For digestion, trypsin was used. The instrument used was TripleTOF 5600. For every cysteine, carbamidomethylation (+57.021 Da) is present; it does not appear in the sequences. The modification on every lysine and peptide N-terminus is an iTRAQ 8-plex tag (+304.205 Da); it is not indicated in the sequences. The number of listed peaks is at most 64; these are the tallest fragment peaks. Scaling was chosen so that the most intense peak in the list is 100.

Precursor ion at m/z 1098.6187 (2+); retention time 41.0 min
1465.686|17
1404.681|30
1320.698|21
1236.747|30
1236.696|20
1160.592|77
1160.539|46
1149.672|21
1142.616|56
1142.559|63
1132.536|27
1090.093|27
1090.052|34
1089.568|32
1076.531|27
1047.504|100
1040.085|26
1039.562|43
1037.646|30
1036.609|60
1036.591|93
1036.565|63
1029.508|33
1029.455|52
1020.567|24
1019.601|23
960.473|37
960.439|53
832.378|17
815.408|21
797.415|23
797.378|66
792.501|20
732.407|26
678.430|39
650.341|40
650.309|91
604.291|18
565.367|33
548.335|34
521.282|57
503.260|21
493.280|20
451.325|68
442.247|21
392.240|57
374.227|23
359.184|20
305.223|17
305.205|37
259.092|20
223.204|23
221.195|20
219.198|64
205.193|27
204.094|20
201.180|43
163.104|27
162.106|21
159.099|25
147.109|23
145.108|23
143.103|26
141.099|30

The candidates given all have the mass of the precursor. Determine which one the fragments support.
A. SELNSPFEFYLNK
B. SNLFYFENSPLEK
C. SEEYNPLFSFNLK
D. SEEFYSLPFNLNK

Chosen: D (SEEFYSLPFNLNK).

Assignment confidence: very strong
Peak identities: b1 392.240, y1 451.325, b2 521.282, y2-NH3 548.335, y2 565.367, b3 650.341, y4 792.501, b4 797.415, b5 960.473, y6-NH3 1019.601, b6-H2O 1029.508, y6 1036.609, b6 1047.504, parent-H2O++ 1089.568, parent-NH3++ 1090.093, b7-H2O 1142.559, y7 1149.672, b7 1160.592, y8 1236.747, b9 1404.681